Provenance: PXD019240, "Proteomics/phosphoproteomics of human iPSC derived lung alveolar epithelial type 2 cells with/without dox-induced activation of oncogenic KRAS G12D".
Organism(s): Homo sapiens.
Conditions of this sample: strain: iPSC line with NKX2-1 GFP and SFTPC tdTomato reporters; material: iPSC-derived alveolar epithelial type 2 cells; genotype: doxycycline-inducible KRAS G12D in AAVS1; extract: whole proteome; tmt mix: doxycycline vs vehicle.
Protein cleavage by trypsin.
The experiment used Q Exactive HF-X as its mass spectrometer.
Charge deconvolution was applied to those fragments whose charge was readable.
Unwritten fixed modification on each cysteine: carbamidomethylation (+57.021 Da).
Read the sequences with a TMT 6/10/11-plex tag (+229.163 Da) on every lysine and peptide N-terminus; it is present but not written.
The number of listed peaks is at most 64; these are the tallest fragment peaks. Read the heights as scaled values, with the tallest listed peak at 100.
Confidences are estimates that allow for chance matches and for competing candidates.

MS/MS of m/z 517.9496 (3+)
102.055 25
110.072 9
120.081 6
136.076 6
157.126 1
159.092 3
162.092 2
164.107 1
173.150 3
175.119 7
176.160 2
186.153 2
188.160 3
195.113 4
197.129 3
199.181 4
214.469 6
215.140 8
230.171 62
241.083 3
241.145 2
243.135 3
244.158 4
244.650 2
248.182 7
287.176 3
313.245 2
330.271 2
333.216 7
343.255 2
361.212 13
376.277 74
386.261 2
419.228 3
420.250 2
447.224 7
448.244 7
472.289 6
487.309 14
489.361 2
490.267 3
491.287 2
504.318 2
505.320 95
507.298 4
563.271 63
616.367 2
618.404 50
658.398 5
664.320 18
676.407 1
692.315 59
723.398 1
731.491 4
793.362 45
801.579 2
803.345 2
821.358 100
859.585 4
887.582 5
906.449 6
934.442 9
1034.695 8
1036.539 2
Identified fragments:
102.055: imm. E
215.140: internal-EI-CO
230.171: intact tag
243.135: internal-EI
244.158: y2-H2O²⁺
244.650: y2-NH3²⁺
333.216: a1
361.212: b1
376.277: y1
420.250: a2
448.244: b2
487.309: y2-H2O
505.320: y2
563.271: b3
618.404: y3
664.320: a4
692.315: b4
731.491: y4
793.362: a5
803.345: b5-H2O
821.358: b5
906.449: a6
934.442: b6
Candidates:
1) MSDEEILEK, confident
Modifications: only the fixed ones | Share of listed intensity explained: 82% | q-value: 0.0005 | Protein: Serine/threonine-protein kinase PAK 1 (PAK1, Q13153) | Position in protein: 248-256 | Protein's organism: Homo sapiens | Neutral mass: 1550.827 Da